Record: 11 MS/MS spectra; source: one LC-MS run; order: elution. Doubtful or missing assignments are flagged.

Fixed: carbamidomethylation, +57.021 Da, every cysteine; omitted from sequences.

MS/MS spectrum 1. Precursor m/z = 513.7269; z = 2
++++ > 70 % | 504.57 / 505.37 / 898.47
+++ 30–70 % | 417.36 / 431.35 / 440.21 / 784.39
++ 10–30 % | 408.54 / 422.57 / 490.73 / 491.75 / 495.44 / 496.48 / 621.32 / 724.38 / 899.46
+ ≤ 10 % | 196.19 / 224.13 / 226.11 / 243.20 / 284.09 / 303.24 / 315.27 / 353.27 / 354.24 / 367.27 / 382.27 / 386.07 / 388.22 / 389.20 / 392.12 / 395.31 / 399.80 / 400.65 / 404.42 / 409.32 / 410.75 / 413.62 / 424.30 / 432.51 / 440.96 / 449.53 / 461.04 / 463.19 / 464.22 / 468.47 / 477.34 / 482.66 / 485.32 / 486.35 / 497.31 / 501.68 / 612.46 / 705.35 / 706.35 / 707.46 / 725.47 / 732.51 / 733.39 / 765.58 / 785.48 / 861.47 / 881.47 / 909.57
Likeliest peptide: KNYGCTHF (near certain)
Annotated peaks: y2 at 303.24; y5 at 621.32; y6 at 784.39; y7 at 898.47; b2 at 243.20; b6 at 724.38; b7 at 861.47; b7++ at 431.35; y7-NH3 at 881.47; b2-NH3 at 226.11; b3-H2O at 388.22; b3-NH3 at 389.20; b6-H2O at 706.35; prec-H2O++ at 504.57; b6 13C at 725.47; y6 13C at 785.48; y7 13C at 899.46

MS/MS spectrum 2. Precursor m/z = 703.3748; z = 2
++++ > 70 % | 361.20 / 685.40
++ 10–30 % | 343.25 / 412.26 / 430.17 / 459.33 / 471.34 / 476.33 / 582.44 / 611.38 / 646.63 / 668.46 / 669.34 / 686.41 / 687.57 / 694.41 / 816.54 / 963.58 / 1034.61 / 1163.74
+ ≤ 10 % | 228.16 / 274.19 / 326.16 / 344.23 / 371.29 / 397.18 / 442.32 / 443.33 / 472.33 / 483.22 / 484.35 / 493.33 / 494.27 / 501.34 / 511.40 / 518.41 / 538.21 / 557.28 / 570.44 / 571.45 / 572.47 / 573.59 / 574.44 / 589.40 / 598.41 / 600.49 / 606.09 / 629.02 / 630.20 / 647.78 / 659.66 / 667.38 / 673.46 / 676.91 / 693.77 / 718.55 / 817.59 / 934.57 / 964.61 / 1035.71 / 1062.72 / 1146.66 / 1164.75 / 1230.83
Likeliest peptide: LKEAFESEKPAR picked at isotope +1 (very likely)
Annotated peaks: y4 at 471.34; y5 at 600.49; y7 at 816.54; y8 at 963.58; y9 at 1034.61; y10 at 1163.74; y11++ at 646.63; b3 at 371.29; b4 at 442.32; b5 at 589.40; b6 at 718.55; b8 at 934.57; b9 at 1062.72; b11 at 1230.83; y2-H2O at 228.16; y6-H2O at 669.34; y10-NH3 at 1146.66; y10-H2O++ at 573.59; b5-NH3 at 572.47; y3 or a3 at 343.25; y5-H2O or y10++ at 582.44; y4 13C at 472.33; y7 13C at 817.59; y8 13C at 964.61; y9 13C at 1035.71; y10 13C at 1164.75

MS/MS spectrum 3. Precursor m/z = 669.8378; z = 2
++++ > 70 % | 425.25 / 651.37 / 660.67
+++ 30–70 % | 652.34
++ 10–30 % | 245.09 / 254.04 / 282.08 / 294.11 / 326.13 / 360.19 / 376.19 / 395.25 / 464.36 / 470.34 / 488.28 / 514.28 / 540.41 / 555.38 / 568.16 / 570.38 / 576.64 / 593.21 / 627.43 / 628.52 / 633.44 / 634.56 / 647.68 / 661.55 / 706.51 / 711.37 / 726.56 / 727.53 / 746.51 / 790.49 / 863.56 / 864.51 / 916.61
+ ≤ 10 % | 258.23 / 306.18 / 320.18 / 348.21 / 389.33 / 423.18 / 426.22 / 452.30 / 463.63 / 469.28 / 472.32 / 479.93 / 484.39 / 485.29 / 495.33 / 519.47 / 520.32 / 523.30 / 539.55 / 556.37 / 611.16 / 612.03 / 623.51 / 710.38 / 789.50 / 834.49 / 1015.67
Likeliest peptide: GEHVGLIGAN[+0.9840]GEGK (likely)
Annotated peaks: y7 at 633.44; y8 at 746.51; y10 at 916.61; y11 at 1015.67; b4 at 423.18; b7 at 706.51; b9 at 834.49; y5-NH3 at 488.28; b3-H2O at 306.18; a4 at 395.25; a5 at 452.30; prec-H2O++ at 660.67

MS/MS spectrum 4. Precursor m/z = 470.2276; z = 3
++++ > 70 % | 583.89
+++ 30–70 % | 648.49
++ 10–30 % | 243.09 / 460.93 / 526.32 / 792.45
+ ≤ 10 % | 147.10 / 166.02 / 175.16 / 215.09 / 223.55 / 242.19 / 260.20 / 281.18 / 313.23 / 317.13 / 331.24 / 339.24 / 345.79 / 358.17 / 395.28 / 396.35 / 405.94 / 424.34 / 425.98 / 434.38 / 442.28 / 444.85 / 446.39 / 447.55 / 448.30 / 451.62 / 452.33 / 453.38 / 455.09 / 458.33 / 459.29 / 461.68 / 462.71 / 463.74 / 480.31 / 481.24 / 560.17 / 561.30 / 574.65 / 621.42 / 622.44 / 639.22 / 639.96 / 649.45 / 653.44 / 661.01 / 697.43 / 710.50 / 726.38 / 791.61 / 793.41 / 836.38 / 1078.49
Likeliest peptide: IEDYVVEN[+0.9840]DRR (near certain)
Annotated peaks: y2 at 331.24; y3 at 446.39; y3++ at 223.55; y4 at 561.30; y4++ at 281.18; y6++ at 395.28; y7++ at 444.85; y8++ at 526.32; y9++ at 583.89; y10++ at 648.49; b2 at 243.09; b3 at 358.17; a2 at 215.09

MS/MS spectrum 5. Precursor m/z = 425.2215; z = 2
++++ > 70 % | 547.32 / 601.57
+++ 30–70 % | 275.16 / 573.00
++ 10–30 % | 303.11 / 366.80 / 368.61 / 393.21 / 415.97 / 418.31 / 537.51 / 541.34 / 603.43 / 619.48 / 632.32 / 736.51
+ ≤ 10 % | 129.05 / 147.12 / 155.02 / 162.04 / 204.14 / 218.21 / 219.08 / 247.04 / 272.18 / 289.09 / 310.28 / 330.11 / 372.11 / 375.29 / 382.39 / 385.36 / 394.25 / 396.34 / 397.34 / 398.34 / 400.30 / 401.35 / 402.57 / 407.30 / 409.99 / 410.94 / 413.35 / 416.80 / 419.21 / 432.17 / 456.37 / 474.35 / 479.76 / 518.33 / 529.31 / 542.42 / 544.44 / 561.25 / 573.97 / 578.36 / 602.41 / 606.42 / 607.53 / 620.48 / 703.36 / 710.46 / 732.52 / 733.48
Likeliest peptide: [+26.0157]-LYEEAAK (likely)
Annotated peaks: y1 at 147.12; y2 at 218.21; y3 at 289.09; y4 at 418.31; y5 at 547.32; y6 at 710.46; b2 at 303.11; b3 at 432.17; b4 at 561.25; b5 at 632.32; b6 at 703.36; y3-NH3 at 272.18; y4-H2O at 400.30; y5-H2O at 529.31; a2 at 275.16; y4 13C at 419.21

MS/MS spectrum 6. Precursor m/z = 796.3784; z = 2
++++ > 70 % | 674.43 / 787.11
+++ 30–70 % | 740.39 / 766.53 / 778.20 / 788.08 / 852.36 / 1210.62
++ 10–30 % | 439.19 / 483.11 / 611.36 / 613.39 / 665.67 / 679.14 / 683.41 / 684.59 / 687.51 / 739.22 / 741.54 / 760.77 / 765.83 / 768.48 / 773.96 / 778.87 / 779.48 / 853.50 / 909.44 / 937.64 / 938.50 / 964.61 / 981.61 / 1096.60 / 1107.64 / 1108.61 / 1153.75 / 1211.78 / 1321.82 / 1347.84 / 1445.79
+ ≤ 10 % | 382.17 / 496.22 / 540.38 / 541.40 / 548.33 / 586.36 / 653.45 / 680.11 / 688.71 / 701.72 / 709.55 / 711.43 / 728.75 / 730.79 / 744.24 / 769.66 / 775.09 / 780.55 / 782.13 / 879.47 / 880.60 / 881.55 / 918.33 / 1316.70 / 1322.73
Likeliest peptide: [+26.0157]-AFHNDQLGPFYEK (likely)
Annotated peaks: y3 at 439.19; y4 at 586.36; y5 at 683.41; y6 at 740.39; y7 at 853.50; y8 at 981.61; y9 at 1096.60; y10 at 1210.62; y11++ at 674.43; b3 at 382.17; b4 at 496.22; b5 at 611.36; b7 at 852.36; b8 at 909.44; b11 at 1316.70; b12 at 1445.79; b6 or y12-H2O++ at 739.22; prec-H2O++ at 787.11; y5 13C at 684.59; y6 13C at 741.54; y10 13C at 1211.78

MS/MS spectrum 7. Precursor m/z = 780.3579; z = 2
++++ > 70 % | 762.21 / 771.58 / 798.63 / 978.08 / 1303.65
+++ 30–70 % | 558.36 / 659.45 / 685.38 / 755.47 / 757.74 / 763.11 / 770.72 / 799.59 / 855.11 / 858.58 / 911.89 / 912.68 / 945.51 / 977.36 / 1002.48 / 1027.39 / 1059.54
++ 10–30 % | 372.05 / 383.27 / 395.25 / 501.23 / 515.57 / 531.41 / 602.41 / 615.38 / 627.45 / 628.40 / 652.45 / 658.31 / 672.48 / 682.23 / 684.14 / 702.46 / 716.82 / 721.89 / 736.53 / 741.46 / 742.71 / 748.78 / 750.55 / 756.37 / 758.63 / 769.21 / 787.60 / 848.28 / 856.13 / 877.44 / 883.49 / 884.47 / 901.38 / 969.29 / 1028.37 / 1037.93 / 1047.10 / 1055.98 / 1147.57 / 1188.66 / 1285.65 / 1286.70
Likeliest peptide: [+26.0157]-VMDENSAQTYTFK (likely)
Annotated peaks: y3 at 395.25; y4 at 558.36; y5 at 659.45; y6 at 787.60; y7 at 858.58; y8 at 945.51; y9 at 1059.54; y10 at 1188.66; y11 at 1303.65; y11++ at 652.45; b4 at 501.23; b5 at 615.38; b6 at 702.46; b8 at 901.38; b9 at 1002.48; y11-H2O at 1285.65; b8-H2O at 883.49; b10-H2O at 1147.57; prec-H2O++ at 771.58

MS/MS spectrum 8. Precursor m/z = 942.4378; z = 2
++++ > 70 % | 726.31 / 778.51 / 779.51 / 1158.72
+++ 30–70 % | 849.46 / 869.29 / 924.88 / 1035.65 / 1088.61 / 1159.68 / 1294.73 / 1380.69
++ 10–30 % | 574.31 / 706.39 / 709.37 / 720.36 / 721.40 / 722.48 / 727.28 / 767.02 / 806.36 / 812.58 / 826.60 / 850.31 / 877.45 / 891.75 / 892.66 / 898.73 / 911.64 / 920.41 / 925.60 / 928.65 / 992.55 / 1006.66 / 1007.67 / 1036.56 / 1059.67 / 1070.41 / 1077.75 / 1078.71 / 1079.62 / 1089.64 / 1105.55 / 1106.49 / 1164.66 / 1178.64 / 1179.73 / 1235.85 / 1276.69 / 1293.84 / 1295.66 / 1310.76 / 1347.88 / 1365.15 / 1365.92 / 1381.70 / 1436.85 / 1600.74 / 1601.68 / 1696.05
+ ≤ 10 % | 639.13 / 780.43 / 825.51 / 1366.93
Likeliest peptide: no reliable match

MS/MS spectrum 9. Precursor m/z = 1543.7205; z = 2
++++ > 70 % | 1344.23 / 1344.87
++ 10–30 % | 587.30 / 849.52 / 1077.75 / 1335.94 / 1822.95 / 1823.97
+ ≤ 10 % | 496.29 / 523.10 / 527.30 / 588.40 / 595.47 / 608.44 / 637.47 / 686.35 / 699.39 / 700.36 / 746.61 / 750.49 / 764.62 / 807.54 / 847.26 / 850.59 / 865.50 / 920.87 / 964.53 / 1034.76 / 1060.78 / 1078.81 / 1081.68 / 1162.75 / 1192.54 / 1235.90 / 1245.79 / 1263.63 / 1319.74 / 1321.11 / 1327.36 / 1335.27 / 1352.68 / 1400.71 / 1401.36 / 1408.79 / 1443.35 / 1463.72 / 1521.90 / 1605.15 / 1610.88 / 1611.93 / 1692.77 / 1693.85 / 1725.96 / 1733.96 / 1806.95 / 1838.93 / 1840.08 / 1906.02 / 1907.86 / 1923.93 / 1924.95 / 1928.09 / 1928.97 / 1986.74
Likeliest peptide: EGVIPPTINIQTPDEECDLDYVPDEAR picked at isotope +1 (near certain)
Annotated peaks: y5 at 587.30; y6 at 686.35; y7 at 849.52; y8 at 964.53; y9 at 1077.75; y11 at 1352.68; y13 at 1610.88; y15 at 1822.95; y16 at 1923.93; y23++ at 1344.23; b8 at 807.54; b10 at 1034.76; b11 at 1162.75; b12 at 1263.63; y12-H2O at 1463.72; y16-H2O at 1906.02; y23-H2O++ at 1335.27; b12-H2O at 1245.79; y5 13C at 588.40; y7 13C at 850.59; y9 13C at 1078.81; y13 13C at 1611.93; y15 13C at 1823.97; y16 13C at 1924.95

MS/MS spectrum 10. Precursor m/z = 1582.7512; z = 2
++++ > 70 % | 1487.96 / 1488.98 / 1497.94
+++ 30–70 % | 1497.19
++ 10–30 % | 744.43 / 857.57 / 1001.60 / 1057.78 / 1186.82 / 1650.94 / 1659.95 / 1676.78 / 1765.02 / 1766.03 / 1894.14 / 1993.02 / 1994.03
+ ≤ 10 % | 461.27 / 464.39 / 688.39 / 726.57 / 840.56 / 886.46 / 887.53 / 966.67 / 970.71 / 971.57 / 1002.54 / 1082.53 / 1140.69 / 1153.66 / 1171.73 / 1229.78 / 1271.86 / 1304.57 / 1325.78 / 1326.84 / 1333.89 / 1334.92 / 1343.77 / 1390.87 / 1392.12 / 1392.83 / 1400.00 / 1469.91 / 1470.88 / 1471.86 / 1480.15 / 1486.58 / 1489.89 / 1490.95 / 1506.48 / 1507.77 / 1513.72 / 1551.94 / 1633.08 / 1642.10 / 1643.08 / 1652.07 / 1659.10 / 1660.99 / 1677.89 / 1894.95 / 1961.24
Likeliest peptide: GIPGGQMANTEDVENYPGFESILGPELSNK picked at isotope +1 (near certain)
Annotated peaks: y4 at 461.27; y7 at 744.43; y8 at 857.57; y9 at 970.71; y10 at 1057.78; y11 at 1186.82; y12 at 1333.89; y13 at 1390.87; y14 at 1487.96; y15 at 1650.94; y16 at 1765.02; y17 at 1894.14; y18 at 1993.02; y28++ at 1497.19; b12 at 1171.73; b15 at 1513.72; b16 at 1676.78; y7-H2O at 726.57; y8-NH3 at 840.56; y14-H2O at 1469.91; y14-NH3 at 1470.88; y15-H2O at 1633.08; b12-H2O at 1153.66; b16-NH3 at 1659.95; y12 13C at 1334.92; y14-NH3 13C at 1471.86; y14 13C at 1488.98; y15 13C at 1652.07; b16-NH3 13C at 1660.99; b16 13C at 1677.89; y16 13C at 1766.03; y17 13C at 1894.95; y18 13C at 1994.03

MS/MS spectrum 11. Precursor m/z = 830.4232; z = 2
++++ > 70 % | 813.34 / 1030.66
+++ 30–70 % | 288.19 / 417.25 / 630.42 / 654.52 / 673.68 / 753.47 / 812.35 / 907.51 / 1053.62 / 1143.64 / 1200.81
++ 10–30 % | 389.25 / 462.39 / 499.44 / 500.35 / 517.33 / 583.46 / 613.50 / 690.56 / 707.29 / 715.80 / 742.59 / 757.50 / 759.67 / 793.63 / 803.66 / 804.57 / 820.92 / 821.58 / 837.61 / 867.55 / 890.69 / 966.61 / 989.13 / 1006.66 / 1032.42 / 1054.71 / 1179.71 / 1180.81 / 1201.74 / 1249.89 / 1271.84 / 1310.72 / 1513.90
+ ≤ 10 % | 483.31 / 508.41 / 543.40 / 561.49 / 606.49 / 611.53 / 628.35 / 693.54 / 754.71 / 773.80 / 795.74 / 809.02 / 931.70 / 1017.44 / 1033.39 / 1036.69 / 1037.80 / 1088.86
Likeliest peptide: [+26.0157]-IATVGDAVNYIQNQQ (likely)
Annotated peaks: y3 at 389.25; y4 at 517.33; y5 at 630.42; y7 at 907.51; y8 at 1006.66; b6 at 583.46; b7 at 654.52; b8 at 753.47; b9 at 867.55; b10 at 1030.66; b11 at 1143.64; b12 at 1271.84; b14 at 1513.90; prec-H2O++ at 821.58

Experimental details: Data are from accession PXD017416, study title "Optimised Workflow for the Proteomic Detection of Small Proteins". Sample organism: Bacillus subtilis subsp. subtilis str. 168. The sample: strain: 168 trp+; material: cells; extract: trypsin digest; method: LTQ Orbitrap Elite, CID. The protease here was trypsin. Precursors were fragmented using CID. Fragments were measured at unit resolution, so match them within 0.5 m/z.